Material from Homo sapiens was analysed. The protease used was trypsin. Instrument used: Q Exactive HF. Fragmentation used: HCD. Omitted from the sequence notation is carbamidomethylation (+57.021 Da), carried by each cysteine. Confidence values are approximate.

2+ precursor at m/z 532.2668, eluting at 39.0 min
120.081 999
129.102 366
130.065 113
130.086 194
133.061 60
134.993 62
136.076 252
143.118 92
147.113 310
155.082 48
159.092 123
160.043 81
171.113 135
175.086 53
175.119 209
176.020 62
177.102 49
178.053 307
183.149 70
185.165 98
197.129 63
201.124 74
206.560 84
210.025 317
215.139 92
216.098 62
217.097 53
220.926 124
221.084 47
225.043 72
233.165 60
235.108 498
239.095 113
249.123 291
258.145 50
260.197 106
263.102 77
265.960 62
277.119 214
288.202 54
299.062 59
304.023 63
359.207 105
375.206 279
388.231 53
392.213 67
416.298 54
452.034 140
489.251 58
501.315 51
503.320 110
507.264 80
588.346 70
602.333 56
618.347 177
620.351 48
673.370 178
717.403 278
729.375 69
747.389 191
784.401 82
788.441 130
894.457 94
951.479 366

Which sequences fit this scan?
DFQALNPMK (prob. 99%)

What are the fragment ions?
147.11 is y1; 375.21 is y3; 489.25 is y4; 602.33 is y5; 673.37 is y6; 263.10 is b2; 129.10 is y1-H2O; 130.09 is y1-NH3; 784.40 is y7-NH3; 235.11 is a2; 120.08 is Imm-F
Probable co-eluting peptide: LGFEDGSVLK, charge 2, m/z 532.79; its peaks: 171.11 is b2; 260.20 is y2; 503.32 is y5; 618.35 is y6; 747.39 is y7; 894.46 is y8; 951.48 is y9